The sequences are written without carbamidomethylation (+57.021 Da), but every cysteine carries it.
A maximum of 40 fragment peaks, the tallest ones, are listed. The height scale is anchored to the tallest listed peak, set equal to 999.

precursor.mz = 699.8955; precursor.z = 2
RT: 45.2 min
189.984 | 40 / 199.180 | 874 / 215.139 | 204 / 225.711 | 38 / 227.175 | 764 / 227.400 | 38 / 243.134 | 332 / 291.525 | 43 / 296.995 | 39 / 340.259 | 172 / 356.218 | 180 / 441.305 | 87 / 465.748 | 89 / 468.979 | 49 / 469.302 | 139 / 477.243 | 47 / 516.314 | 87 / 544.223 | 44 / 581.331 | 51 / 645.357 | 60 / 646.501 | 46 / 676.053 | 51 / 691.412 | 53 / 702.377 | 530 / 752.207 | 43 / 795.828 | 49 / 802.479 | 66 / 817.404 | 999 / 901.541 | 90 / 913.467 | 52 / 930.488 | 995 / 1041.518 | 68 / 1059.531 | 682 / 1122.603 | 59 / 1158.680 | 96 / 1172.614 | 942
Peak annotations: 930.49 -> y8 | 465.75 -> y8(2+) | 1172.61 -> y10 +EI | 227.18 -> b2 +LL | 356.22 -> b3 +E | 469.30 -> b4 +I | 913.47 -> y8-NH3 | 199.18 -> a2 | 441.31 -> a4 | 215.14 -> int LE-CO | 243.13 -> int LE
Peptide candidates:
  LLEINARPPGYR (prob. 85%)
Modified residues: none
Elemental formula: C63H103N19O17
Calculated monoisotopic mass: 1397.7779 Da
Precursor error: -1.1 ppm
Organism: Chaetomium thermophilum
Further peaks fit a co-eluting peptide: QLASVVLLVSGTGR (2+), giving 477.24 -> y5 | 802.48 -> y8 | 901.54 -> y9 | 1158.68 -> y12

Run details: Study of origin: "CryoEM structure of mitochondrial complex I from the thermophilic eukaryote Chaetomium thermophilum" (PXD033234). The analysed material came from Thermochaetoides thermophila. Sample details: material: purified mitochondrial complex I. The protein sample was treated with trypsin for digestion. Acquired on Orbitrap Fusion Lumos with HCD.